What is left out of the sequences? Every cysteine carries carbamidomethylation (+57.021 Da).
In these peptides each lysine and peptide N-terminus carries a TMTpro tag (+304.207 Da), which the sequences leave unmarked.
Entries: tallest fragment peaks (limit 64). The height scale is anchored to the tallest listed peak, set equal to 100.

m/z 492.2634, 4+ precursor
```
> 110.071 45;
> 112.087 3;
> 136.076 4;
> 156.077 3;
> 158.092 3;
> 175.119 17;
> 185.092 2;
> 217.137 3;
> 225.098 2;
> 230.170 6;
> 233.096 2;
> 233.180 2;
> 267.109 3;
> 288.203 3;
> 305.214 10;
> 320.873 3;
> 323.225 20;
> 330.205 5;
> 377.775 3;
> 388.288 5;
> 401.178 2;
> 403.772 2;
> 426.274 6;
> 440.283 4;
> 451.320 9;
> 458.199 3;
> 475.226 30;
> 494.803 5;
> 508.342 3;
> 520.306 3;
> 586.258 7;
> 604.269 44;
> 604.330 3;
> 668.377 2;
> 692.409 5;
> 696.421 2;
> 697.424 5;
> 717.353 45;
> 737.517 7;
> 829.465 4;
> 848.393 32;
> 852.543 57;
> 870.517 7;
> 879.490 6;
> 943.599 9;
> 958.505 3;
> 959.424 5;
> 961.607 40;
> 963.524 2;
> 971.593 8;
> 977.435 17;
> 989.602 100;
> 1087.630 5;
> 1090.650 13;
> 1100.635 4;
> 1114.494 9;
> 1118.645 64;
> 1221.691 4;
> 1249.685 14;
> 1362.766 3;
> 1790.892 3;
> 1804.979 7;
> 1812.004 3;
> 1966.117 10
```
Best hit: KN(+0.98)HEMLEGNER
Reliability: 0.99
Formula: C70[13C]14H138N20[15N]4O27S | Monoisotopic mass: 1965.0235 Da | Matched intensity: 77% | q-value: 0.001 | Taxon: Rattus norvegicus | Precursor neutral mass: 1965.024 Da
Assignments: 175.119 is y1, 475.226 is y4, 604.269 is y5, 717.353 is y6, 848.393 is y7, 977.435 is y8, 1114.494 is y9, 737.517 is b1, 852.543 is b2, 989.602 is b3, 1118.645 is b4, 1249.685 is b5, 1362.766 is b6, 158.092 is y1-NH3, 401.178 is y3-NH3, 458.199 is y4-NH3, 586.258 is y5-H2O, 959.424 is y8-H2O, 971.593 is b3-H2O, 1100.635 is b4-H2O, 961.607 is a3, 1090.650 is a4, 1221.691 is a5, 267.109 is internal-HE, 110.071 is imm(H), 112.087 is imm(R-NH3), 305.214 is whole tag

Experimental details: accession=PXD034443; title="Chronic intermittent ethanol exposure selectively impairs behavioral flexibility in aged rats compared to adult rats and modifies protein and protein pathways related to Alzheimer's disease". Organism of origin: Rattus norvegicus. Sample details: material: hippocampus; time: young adult (8 weeks old at start); tmt mix: ethanol gavage and water gavage rats; fraction: 19. Protease: trypsin. Spectrometer: Q Exactive HF.